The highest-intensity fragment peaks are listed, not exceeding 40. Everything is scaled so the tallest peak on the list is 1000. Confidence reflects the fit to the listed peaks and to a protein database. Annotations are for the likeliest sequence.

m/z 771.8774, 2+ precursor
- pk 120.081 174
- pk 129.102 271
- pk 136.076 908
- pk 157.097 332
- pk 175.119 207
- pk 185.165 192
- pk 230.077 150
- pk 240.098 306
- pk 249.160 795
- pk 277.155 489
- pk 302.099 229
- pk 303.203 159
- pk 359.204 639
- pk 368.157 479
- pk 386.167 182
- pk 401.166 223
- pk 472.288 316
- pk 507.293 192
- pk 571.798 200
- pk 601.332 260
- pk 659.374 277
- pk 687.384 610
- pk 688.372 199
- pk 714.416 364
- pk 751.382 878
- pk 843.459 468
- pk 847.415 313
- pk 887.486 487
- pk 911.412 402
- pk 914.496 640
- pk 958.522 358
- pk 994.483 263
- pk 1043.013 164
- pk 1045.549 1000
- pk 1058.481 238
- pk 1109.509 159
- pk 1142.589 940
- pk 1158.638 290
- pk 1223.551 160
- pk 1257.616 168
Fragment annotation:
y1: 175.12
y3: 359.20
y4: 472.29
y5: 601.33
y6: 714.42
y7: 843.46
y8: 914.50
y10: 1142.59
y10++: 571.80
y11: 1257.62
b2: 157.10
b4: 401.17
a2: 129.10
int. GED: 302.10
Proposed sequence: VGEDPMAELEIPSR [0.99]
Elemental formula: C65H107N17O24S; Error: +0.4 ppm; Explained intensity: 35%; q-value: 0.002; Species: Homo sapiens; Termini: one end was not made by the enzyme; Stretches of unproven order: V1-G2, P5-M6, P12-S13

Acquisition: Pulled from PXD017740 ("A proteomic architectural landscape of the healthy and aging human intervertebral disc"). In terms of species, the sample is from Homo sapiens. Recorded for this sample: material: intervertebral disc; extract: 4M guanidine hydrochloride extract, tryptic peptides; fraction: high pH reversed-phase fraction 2. Digested with trypsin. Recorded with HCD fragmentation (instrument: Orbitrap Fusion Lumos).